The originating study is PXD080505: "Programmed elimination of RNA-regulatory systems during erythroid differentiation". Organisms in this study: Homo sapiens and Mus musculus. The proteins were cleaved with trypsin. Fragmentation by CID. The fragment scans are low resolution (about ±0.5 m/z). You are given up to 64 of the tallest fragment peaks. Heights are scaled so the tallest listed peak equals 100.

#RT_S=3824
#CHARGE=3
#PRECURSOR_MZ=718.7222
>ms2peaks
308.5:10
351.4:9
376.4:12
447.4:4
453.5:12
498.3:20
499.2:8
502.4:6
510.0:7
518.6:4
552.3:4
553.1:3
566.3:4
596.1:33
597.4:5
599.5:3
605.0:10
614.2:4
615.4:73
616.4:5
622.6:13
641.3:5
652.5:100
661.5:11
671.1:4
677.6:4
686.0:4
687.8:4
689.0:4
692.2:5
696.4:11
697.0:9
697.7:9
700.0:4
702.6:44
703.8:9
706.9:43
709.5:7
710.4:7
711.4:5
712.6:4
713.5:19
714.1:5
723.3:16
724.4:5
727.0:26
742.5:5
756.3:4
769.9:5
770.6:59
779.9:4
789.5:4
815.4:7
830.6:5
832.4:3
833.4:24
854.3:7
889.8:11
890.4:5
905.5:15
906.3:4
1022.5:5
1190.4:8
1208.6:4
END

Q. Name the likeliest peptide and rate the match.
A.
  [TMT6plex]-EAIQAYSESLMSPAAK[TMT6plex] - 99%

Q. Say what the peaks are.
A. y4^2 (308.5) | y1 (376.4) | y2 (447.4) | b6^2 (453.5) | y3 (518.6) | b9-H2O^2 (596.1) | y4-H2O (597.4) | b9^2 (605.0) | y4 (615.4) | y4+i (616.4) | b10-H2O^2 (652.5) | b10^2 (661.5) | y5 (702.6) | y11^2 (706.9) | b11^2 (727.0) | b12^2 (770.6) | y6-H2O (815.4) | y6 (833.4) | y15-H2O^2 or b15^2 (889.8) | b6 (905.5) | b6+i (906.3) | b9 (1208.6)

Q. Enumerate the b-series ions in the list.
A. b6, b9, b10, b11 and b12.